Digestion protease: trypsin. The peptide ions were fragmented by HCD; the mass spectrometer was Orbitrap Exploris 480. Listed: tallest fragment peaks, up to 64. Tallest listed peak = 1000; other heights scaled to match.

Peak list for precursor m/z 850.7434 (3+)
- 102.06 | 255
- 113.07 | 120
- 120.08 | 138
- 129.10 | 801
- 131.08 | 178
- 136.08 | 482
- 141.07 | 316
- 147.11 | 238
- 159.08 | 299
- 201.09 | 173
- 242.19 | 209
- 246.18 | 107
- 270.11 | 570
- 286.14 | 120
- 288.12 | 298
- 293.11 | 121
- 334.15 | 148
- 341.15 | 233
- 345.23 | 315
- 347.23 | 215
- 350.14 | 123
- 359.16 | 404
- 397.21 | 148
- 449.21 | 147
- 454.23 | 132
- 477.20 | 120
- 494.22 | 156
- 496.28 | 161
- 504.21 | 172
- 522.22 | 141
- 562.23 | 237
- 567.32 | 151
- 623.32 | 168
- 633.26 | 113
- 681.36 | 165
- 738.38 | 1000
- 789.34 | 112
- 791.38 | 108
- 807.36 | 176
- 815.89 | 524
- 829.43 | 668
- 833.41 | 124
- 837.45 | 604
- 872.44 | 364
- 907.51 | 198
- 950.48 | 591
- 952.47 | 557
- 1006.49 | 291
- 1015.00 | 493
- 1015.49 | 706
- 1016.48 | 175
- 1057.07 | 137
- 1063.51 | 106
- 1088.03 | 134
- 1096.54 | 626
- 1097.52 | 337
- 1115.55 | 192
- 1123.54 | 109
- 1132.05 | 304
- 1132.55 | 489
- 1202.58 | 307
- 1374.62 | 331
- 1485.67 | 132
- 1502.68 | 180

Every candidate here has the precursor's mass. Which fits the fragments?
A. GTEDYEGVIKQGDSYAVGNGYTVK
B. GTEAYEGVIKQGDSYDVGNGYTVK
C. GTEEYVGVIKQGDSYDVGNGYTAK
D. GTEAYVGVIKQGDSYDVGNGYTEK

The answer is B. Number of matched b and y ions: 10 for A, 23 for B, 4 for C and 8 for D.

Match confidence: firm, 99%
Annotated peaks:
102.06: imm. E
129.10: y1-H2O
131.08: a2
136.08: imm. Y
141.07: b2-H2O
147.11: y1
159.08: b2
201.09: int. EA
242.19: int. IK
246.18: y2
270.11: b3-H2O
286.14: int. EGV
288.12: b3
293.11: int. YE
341.15: b4-H2O
347.23: y3
350.14: int. YEG
359.16: b4
449.21: int. YEGV
494.22: a5
504.21: b5-H2O
522.22: b5
567.32: y5
633.26: b6-H2O
681.36: y6
738.38: y7
789.34: b8-H2O
807.36: b8
815.89: y15++
837.45: y8
872.44: y16++
950.48: y18++
952.47: y9
1006.49: y19-NH3++
1015.00: y19++
1088.03: y20-NH3++
1096.54: y20++
1097.52: y10-H2O
1115.55: y10
1123.54: y21-NH3++
1132.05: y21++
1132.55: y21++ iso1
1202.58: y11
1374.62: y13
1485.67: y14-NH3
1502.68: y14